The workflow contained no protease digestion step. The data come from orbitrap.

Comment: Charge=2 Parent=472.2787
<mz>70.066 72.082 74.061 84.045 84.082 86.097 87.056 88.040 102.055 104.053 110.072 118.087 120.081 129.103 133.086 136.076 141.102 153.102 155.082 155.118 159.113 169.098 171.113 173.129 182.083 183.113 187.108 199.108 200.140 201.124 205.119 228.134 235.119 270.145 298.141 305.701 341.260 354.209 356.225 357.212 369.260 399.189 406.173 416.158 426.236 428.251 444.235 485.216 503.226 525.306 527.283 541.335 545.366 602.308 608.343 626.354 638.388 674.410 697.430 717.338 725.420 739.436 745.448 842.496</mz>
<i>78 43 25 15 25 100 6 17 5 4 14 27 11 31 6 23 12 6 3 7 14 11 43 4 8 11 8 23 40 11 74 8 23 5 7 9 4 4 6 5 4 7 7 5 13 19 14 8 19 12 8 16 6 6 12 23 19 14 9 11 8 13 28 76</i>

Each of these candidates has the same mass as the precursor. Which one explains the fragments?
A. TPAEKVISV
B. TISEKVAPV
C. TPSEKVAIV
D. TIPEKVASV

It's A: TPAEKVISV. The matched b and y ions number 12 for A, 2 for B, 4 for C and 4 for D.

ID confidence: firm, 99%
Fragment assignments:
70.066: immonium P
72.082: immonium V
74.061: a_1
84.045: immonium E-H2O
84.082: immonium K-NH3
86.097: immonium L/I
102.055: immonium E
118.087: y_1
141.102: internal PA-CO
169.098: internal PA
171.113: a_2
173.129: internal IS-CO
183.113: internal IS-H2O
187.108: y_2-H2O
199.108: b_2
201.124: internal IS
205.119: y_2
270.145: b_3
298.141: internal PAE
357.212: internal EKV
399.189: b_4
426.236: internal PAEK
428.251: internal AEKV
525.306: internal PAEKV
527.283: b_5
545.366: y_5
608.343: b_6-H2O
626.354: b_6
638.388: internal PAEKVI
674.410: y_6
739.436: b_7
745.448: y_7
842.496: y_8